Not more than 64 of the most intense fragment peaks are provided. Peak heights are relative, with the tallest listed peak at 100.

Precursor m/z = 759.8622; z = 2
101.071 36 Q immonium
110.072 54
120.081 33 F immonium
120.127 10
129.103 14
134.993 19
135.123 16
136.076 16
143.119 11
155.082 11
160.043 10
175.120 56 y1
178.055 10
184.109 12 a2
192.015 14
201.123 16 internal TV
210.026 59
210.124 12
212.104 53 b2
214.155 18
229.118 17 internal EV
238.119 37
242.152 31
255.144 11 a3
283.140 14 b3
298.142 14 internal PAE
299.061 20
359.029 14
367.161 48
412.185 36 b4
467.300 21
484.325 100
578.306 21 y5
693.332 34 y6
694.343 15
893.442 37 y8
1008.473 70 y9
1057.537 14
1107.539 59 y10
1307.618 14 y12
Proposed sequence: (cam)-GPAEVDTVDAFQGR, 65%

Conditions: Sampled organism(s): Mus musculus. The study asks whether TET1 has catalytic activity-independent functions at bivalent genes in mouse embryonic stem cells by mapping its protein interactome. FLAG-tagged TET1 immunoprecipitates were compared with empty-vector immunoprecipitates by SILAC, in two label-swapped biological replicates. Experimental condition: material: embryonic stem cells; silac mix: Tet1 FLAG IP (light) vs empty vector IP (heavy). The digestion used trypsin. MS/MS on LTQ Orbitrap Velos, fragmentation by HCD.